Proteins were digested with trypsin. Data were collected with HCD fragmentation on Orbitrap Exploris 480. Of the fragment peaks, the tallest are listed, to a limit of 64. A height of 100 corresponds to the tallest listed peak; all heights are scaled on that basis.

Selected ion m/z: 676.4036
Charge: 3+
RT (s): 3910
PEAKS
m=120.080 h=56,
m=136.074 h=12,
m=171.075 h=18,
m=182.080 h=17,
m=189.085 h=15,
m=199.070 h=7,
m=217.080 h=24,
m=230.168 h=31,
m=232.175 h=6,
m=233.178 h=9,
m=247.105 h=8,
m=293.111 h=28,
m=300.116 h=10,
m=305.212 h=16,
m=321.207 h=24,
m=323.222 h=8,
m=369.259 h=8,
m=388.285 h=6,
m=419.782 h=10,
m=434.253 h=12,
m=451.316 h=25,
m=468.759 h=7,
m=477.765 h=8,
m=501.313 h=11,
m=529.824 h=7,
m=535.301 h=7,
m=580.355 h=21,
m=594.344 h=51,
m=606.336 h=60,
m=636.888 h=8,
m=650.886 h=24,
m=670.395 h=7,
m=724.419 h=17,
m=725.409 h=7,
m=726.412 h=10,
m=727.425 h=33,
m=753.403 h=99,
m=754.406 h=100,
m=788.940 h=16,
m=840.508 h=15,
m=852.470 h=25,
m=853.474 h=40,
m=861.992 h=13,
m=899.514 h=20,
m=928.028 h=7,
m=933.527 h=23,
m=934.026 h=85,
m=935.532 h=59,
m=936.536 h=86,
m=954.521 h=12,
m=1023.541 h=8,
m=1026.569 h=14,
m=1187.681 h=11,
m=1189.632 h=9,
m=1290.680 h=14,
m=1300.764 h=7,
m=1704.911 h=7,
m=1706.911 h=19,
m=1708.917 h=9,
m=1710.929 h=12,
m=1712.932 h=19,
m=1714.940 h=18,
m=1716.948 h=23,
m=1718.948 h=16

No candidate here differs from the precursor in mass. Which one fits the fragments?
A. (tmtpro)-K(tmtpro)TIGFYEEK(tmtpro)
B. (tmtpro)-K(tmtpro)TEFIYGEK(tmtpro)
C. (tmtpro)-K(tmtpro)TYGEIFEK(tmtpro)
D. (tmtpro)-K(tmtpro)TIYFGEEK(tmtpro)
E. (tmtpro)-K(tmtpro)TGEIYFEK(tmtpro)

Which one? C, (tmtpro)-K(tmtpro)TYGEIFEK(tmtpro). Ion matches (b and y): 8 for A, 8 for B, 17 for C, 8 for D and 11 for E.

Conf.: 99%
Fragment assignments:
- 120.080: Imm-F
- 136.074: Imm-Y
- 305.212: cleaved tag
- 369.259: b1²⁺
- 419.782: b2²⁺
- 451.316: y1
- 501.313: b3²⁺
- 529.824: b4²⁺
- 580.355: y2
- 594.344: b5²⁺
- 650.886: b6²⁺
- 670.395: precursor-H2O³⁺
- 724.419: b7²⁺
- 727.425: y3
- 788.940: b8²⁺
- 840.508: y4
- 1026.569: y6
- 1187.681: b5
- 1189.632: y7
- 1290.680: y8
- 1300.764: b6